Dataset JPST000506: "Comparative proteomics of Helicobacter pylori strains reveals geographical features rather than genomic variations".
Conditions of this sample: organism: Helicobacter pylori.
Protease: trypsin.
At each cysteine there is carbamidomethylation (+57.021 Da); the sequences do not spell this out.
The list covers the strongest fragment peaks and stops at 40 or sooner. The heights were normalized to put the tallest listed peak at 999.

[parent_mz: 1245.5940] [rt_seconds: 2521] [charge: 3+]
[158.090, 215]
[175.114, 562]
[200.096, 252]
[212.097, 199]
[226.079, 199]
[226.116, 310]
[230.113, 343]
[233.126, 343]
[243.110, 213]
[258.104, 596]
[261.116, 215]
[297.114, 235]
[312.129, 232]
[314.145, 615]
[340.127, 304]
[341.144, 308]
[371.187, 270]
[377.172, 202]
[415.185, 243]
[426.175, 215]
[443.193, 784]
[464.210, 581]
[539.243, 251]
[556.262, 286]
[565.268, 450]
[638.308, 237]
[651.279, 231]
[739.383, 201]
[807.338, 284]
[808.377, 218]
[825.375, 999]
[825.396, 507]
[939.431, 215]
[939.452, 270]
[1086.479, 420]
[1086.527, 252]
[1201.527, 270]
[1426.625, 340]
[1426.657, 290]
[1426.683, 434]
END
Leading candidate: NAQEIVTQAQSLNNQQNNQNAPQDFNPYTSSDR (90%)
Modifications: none
Bonds covered: 12 of 32
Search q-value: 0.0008
Measured neutral mass: 3733.760 Da
Interpreted peaks:
175.11  y1
377.17  y3
464.21  y4
565.27  y5
825.38  y7
939.43  y8
1086.48  y9
1201.53  y10
1426.63  y12
314.15  b3
443.19  b4
556.26  b5
807.34  y7-H2O
808.38  y7-NH3
297.11  b3-NH3
426.18  b4-NH3
539.24  b5-NH3
638.31  b6-NH3
739.38  b7-NH3
158.09  a2
226.12  int. PQ
230.11  int. TQ
243.11  int. NQ
258.10  int. QE
341.14  int. PQD
371.19  int. QEI